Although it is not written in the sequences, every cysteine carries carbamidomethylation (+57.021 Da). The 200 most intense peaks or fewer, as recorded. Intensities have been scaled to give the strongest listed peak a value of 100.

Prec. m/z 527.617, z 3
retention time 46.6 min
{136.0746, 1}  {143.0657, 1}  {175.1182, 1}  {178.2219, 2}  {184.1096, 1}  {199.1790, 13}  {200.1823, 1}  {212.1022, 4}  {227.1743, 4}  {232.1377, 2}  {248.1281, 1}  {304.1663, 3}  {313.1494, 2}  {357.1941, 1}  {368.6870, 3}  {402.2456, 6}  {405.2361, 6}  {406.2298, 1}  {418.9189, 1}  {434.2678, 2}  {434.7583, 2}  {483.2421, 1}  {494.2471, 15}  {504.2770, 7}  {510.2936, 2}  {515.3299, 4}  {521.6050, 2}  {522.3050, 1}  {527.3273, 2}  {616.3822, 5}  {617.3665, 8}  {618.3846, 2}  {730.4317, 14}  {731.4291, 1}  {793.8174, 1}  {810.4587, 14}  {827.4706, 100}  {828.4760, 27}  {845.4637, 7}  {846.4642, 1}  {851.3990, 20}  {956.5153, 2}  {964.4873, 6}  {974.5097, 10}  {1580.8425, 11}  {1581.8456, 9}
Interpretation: RAEHIEDLLSLER, 99%
Mods: none
Molecular formula: C67H113N21O23
Monoisotopic mass: 1579.8318 Da
Matched intensity: 81%
Bond coverage: 9 of 12
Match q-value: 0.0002
Protein match: BRMS1 transcriptional repressor (Brms1, Q9VYI2)
Taxon: Drosophila melanogaster
Precursor neutral mass: 1579.829 Da
Residues whose order the peaks leave open: R1-E3, S10-L11
Annotated peaks:
y1	175.12
internal LL-CO	199.18
internal LL-CO iso1	200.18
internal LL	227.17
y2	304.17
b3	357.19
b6++	368.69
b4	494.25
y4	504.28
precursor-H2O+++	521.61
y5	617.37
y6	730.43
y6 iso1	731.43
y7-H2O	827.47
y7-H2O iso1	828.48
y7	845.46
y7 iso1	846.46
b7	851.40
y8-H2O	956.52
b8	964.49
y8	974.51
precursor	1580.84
precursor iso1	1581.85

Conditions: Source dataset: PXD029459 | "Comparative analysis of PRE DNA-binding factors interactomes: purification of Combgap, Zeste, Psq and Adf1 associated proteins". Taxonomy: Drosophila melanogaster. Affinity purification coupled to mass spectrometry was used to identify proteins associated with four Polycomb Response Element DNA-binding factors (Combgap, Psq, Zeste and Adf1) in Drosophila. Nuclear extracts from S2 cells were immunoprecipitated with polyclonal antibodies against each factor or with non-immune rabbit IgG as a control, each in triplicate. Experimental condition: strain: S2 cells; material: nuclear extract; extract: immunoprecipitation eluate. Proteins were digested with trypsin. MS/MS acquired on Orbitrap Fusion Lumos.